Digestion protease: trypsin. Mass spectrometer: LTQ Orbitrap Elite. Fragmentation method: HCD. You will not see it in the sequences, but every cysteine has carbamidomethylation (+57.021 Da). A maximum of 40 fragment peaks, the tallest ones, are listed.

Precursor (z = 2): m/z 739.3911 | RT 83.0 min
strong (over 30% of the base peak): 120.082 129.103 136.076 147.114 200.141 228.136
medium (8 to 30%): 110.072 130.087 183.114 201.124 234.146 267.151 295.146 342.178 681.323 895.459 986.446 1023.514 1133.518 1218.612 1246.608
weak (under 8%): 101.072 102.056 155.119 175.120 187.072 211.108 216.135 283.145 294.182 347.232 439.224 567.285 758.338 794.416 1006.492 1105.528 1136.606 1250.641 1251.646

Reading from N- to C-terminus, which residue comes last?
That is lysine (K).

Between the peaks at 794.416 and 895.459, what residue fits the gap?
The difference is 101.043, which corresponds to threonine (T), residue mass 101.048.

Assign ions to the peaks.
147.114 is y1 +K, 439.224 is y3 +YE, 567.285 is y4 +Q, 681.323 is y5 +N, 794.416 is y6 +L, 895.459 is y7 +T, 1023.514 is y8 +Q, 1136.606 is y9 +L, 1250.641 is y10 +N, 228.136 is b2 +NL, 342.178 is b3 +N, 129.103 is y1-H2O, 130.087 is y1-NH3, 1006.492 is y8-NH3, 211.108 is b2-NH3, 200.141 is a2, 101.072 is Imm-Q, 102.056 is Imm-E, 136.076 is Imm-Y, 1251.646 is y10 M+1

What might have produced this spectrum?
1. NLNLQTLNQYEK 0.99

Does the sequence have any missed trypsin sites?
No site was missed.

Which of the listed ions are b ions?
b2 and b3.